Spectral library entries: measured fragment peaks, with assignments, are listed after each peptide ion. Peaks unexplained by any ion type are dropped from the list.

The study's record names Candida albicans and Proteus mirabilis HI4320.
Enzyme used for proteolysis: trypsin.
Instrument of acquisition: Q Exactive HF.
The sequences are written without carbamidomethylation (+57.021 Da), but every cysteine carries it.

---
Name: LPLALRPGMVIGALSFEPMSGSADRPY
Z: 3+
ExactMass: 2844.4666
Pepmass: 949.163
peakList:
  - [120.081, 33, "imm. F"]
  - [136.076, 9, "imm. Y"]
  - [171.113, 7, "internal-IG"]
  - [183.149, 22, "a2"]
  - [201.124, 24, "internal-LS"]
  - [207.112, 20, "internal-SF-CO"]
  - [211.144, 22, "b2"]
  - [235.107, 12, "internal-SF"]
  - [242.150, 8, "internal-IGA"]
  - [254.151, 6, "internal-ALS-H2O"]
  - [272.159, 5, "internal-ALS"]
  - [279.134, 12, "y2"]
  - [282.182, 13, "internal-PLA"]
  - [324.228, 7, "b3"]
  - [329.184, 7, "internal-GALS"]
  - [385.190, 8, "internal-PGMV"]
  - [395.267, 12, "b4"]
  - [418.207, 6, "y3-NH3"]
  - [435.235, 39, "y3"]
  - [550.258, 7, "y4"]
  - [664.449, 14, "b6"]
  - [708.333, 9, "y6"]
  - [765.348, 18, "y7"]
  - [852.388, 36, "y8"]
  - [983.420, 15, "y9"]
  - [1020.632, 14, "a10"]
  - [1048.631, 19, "b10"]
  - [1080.475, 100, "y10"]
  - [1133.720, 11, "a11"]
  - [1161.718, 9, "b11"]
  - [1191.493, 7, "y11-H2O"]
  - [1209.518, 16, "y11"]
  - [1218.722, 7, "b12"]
  - [1261.780, 9, "a13"]
  - [1289.763, 15, "b13"]
  - [1356.571, 9, "y12"]
  - [1443.611, 18, "y13"]
Confidence in the match: secure, 99%

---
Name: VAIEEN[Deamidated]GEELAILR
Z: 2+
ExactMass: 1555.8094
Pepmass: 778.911
peakList:
  - [143.118, 48, "a2"]
  - [157.134, 60, "internal-AI-CO"]
  - [171.113, 87, "b2"]
  - [175.119, 73, "y1"]
  - [185.129, 18, "internal-AI"]
  - [215.139, 41, "internal-IE-CO"]
  - [243.134, 36, "internal-IE"]
  - [288.205, 25, "y2"]
  - [401.290, 29, "y3"]
  - [472.324, 26, "y4"]
  - [585.415, 30, "y5"]
  - [714.444, 44, "y6"]
  - [843.479, 24, "y7"]
  - [900.521, 100, "y8"]
  - [1015.544, 97, "y9"]
  - [1144.577, 51, "y10"]
  - [1273.632, 46, "y11"]
Confidence in the match: secure, 99%